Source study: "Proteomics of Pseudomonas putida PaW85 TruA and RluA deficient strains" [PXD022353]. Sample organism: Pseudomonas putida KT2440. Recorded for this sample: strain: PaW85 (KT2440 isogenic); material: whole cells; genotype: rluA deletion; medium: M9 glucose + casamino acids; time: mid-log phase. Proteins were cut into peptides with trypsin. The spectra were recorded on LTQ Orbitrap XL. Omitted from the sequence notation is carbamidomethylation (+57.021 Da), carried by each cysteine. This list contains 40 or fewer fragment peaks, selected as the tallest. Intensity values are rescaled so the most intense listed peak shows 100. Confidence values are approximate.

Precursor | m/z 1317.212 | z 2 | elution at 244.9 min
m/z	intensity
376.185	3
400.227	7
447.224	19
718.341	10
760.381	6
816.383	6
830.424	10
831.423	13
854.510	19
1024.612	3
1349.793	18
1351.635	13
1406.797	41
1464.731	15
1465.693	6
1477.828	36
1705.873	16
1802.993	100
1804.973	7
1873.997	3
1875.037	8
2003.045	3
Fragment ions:
854.510 → y(8)
1024.612 → y(10) +GL
1349.793 → y(13) +PEV
1406.797 → y(14) +G
1477.828 → y(15) +A
1802.993 → y(18) +PEV
2003.045 → y(20) +EA
376.185 → b(3) +DFI
447.224 → b(4) +A
760.381 → b(7) +LAE
831.423 → b(8) +A
Suggested sequence: DFIALAEAPEVAGPEVGLPLTLSAPR, good
Formula: C120H193N29O37 | Monoisotopic mass: 2632.4112 Da | Share of listed intensity explained: 72% | Bond coverage: 10 of 25 | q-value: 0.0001 | Taxon: Pseudomonas putida | Precursor neutral mass: 2632.409 Da | Order taken from the database: D1-I3, L5-A6, P9-V11, P14-V16, G17-L18, P19-R26